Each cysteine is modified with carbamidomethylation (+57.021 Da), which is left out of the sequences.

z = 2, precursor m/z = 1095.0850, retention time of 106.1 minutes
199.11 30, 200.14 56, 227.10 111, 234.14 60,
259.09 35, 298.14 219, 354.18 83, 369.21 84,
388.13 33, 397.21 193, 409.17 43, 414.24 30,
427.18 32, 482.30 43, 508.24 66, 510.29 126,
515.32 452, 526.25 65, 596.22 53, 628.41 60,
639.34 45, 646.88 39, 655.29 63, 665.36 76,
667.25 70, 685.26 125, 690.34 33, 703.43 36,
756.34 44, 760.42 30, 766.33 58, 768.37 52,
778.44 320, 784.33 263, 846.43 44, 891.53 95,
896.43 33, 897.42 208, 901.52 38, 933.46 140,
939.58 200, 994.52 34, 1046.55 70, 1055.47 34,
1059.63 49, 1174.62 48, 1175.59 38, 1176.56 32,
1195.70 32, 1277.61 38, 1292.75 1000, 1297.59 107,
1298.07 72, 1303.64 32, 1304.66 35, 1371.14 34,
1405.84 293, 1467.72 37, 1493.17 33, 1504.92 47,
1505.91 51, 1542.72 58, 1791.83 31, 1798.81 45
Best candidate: EEEPEAVLPGAQPTLIPAISK, probability 99%
Modified residues: none
Precursor error: -3.3 ppm
Bond coverage: 10 of 20
Observed mass: 2188.155 Da
Peak annotations:
234.14	y2
515.32	y5
628.41	y6
939.58	y9
1195.70	y12
1292.75	y13
646.88	y13++
1405.84	y14
703.43	y14++
1504.92	y15
901.52	y18++
259.09	b2
388.13	b3
685.26	b6
784.33	b7
897.42	b8
596.22	b5-H2O
667.25	b6-H2O
766.33	b7-H2O
756.34	a7
199.11	internal-PT
227.10	internal-EP
298.14	internal-PEA
354.18	internal-PGAQ
369.21	internal-PAIS
397.21	internal-PEAV
427.18	internal-EPEA
510.29	internal-PEAVL
1505.91	y15 iso1
Likely co-fragmented peptide: AKVDEFPLCGHMVSDEYEQLSSEALEAAR, charge 3, m/z 1094.50; its peaks: b2 200.14, b4 414.24, y8 846.43, y9 933.46, y10 1046.55, y12 1303.64

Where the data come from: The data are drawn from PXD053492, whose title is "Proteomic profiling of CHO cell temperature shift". The analysed material came from Cricetulus griseus. Proteins were digested with trypsin. The peptide ions were fragmented by HCD; the mass spectrometer was Orbitrap Eclipse.